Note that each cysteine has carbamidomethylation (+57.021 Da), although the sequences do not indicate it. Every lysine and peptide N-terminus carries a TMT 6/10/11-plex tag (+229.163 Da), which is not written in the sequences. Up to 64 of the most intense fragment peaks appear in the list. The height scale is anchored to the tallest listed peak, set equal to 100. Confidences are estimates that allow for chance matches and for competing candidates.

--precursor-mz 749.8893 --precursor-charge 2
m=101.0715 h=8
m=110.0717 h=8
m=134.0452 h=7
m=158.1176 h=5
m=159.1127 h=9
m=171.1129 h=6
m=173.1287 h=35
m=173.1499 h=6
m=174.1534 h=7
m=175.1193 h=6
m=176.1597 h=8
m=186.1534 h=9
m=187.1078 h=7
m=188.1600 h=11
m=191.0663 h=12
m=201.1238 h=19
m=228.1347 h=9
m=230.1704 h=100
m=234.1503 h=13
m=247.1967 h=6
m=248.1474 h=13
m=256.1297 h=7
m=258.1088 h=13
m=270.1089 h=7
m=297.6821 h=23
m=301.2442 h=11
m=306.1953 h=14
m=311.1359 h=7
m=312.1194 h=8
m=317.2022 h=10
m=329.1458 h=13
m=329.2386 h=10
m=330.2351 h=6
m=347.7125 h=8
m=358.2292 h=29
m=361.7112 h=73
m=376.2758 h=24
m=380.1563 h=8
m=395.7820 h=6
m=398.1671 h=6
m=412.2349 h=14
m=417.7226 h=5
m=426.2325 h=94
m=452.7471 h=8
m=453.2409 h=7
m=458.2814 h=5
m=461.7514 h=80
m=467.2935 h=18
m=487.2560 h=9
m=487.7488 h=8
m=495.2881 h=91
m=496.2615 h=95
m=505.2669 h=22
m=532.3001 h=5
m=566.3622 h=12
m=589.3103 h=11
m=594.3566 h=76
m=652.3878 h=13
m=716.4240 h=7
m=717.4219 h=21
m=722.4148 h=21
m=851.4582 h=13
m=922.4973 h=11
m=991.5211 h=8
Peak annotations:
134.0452  y_1 +D
191.0663  y_2 +G
358.2292  b_1 +Q
495.2881  b_2 +H
594.3566  b_3 +V
722.4148  b_4 +Q
851.4582  b_5 +E
922.4973  b_6 +A
461.7514  b_6(2+)
505.2669  b_7(2+) +S
452.7471  b_6-18(2+)
453.2409  b_6-17(2+)
991.5211  b_7-18
496.2615  b_7-18(2+)
589.3103  b_9-18(2+)
330.2351  a_1
467.2935  a_2
566.3622  a_3
159.1127  int(SV-28)
171.1129  int(LG)
173.1287  int(SL-28)
187.1078  int(SV)
201.1238  int(SL)
228.1347  int(VQ)
258.1088  int(QE)
311.1359  int(QEA-18)
329.1458  int(QEA)
101.0715  imm(Q)
110.0717  imm(H)
230.1704  tag ion
First choice: QHVQEASVSLGD
Match confidence: very strong
PTMs: only the fixed ones
Precursor error: +0.9 ppm
Intensity explained: 61%
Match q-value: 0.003
Measured neutral mass: 1497.764 Da
Order not shown by the fragments: V8-L10

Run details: Sample origin: Mus musculus. Sample conditions: strain: C57BL/6 background; material: tibialis anterior muscle; health: mixed: healthy and Duchenne muscular dystrophy models; time: 16 weeks of age; multiplexed genotypes: wild type, mdx, mdx52 (3 mice each); fraction: IEF fraction 49. The digest was prepared with trypsin. Instrument and fragmentation method: Q Exactive, HCD.